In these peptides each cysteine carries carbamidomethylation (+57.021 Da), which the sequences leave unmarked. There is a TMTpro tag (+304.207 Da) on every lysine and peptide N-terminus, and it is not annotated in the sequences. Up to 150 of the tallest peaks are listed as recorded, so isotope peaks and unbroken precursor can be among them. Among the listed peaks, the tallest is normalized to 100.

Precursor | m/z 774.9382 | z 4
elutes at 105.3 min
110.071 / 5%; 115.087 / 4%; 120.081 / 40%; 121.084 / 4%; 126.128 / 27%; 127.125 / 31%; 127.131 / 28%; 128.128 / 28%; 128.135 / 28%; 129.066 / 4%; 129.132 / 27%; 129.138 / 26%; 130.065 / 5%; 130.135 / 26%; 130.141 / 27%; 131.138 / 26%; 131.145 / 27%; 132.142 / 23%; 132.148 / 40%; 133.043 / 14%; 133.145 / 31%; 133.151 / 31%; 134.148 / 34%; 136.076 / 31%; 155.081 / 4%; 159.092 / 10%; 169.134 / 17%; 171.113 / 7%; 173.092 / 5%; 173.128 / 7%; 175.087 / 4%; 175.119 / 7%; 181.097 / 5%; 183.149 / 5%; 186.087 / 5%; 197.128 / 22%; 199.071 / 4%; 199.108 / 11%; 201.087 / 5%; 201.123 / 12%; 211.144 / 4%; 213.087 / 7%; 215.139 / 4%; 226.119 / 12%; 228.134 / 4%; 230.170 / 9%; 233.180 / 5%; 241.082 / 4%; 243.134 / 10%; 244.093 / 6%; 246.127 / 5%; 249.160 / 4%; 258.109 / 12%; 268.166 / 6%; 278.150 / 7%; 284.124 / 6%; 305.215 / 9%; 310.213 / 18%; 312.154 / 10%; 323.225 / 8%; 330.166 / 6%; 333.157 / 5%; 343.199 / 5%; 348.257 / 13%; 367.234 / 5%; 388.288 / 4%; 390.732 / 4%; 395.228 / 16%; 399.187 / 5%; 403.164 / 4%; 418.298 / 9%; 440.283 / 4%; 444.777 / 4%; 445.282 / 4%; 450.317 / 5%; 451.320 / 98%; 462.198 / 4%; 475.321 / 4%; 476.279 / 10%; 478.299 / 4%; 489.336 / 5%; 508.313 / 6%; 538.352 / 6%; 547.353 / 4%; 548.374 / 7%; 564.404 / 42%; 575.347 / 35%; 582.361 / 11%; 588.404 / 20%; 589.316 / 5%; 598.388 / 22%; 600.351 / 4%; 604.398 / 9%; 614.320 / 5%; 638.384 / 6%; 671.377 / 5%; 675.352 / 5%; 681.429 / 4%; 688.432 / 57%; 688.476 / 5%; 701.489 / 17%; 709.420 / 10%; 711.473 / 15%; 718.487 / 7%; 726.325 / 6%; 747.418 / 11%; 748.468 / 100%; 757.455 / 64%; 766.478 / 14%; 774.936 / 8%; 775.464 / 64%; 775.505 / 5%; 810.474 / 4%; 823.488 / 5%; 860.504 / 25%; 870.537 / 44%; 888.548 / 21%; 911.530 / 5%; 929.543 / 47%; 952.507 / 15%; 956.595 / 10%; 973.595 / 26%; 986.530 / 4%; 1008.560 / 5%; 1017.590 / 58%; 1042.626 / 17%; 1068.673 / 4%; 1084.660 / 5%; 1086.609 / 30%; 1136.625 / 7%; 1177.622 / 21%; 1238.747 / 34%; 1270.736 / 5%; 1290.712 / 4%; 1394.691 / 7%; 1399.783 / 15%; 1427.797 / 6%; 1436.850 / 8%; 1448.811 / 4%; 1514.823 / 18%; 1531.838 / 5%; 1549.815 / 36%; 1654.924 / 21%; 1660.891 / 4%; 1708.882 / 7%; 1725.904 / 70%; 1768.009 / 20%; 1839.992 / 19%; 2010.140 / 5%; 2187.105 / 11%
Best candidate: GNVLSLECIAEGLPTPVIYW(+15.99)IK
Confidence in the match: 0.75
Other possibilities: other (0.25)
Precursor neutral mass: 3095.724 Da
Matched peaks: y1 = 451.32, y2 = 564.40, y3 = 766.48, y4 = 929.54, y5 = 1042.63, y7 = 1238.75, y9 = 1436.85, b2 = 476.28, b3 = 575.35, b4 = 688.43, b6 = 888.55, b7 = 1017.59, b8 = 1177.62, b9 = 1290.71, b13 = 1660.89, y3-H2O = 748.47, y4-H2O = 911.53, b5-H2O = 757.46, b6-H2O = 870.54, a3 = 547.35, prec^4 = 774.94, internal AEG = 258.11, internal GLP = 268.17, internal PVI = 310.21, internal SLE-H2O = 312.15, internal SLE = 330.17, internal PTPV = 395.23, internal LEC = 403.16, internal PTPVI = 508.31, internal PTPVIY = 671.38, internal PVIYW(+15.99) = 675.35, immonium C(cam) = 133.04, immonium Y = 136.08, immonium W = 159.09, whole tag = 305.22, tag reporter = 126.13, tag reporter = 127.13, tag reporter = 127.13, tag reporter = 128.13, tag reporter = 128.14, tag reporter = 129.13, tag reporter = 129.14, tag reporter = 130.14, tag reporter = 130.14, tag reporter = 131.14, tag reporter = 131.15, tag reporter = 132.14, tag reporter = 132.15, tag reporter = 133.15, tag reporter = 133.15, tag reporter = 134.15

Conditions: The sample was sourced from Rattus norvegicus. The enzyme used for digestion was trypsin. Source instrument: Q Exactive HF.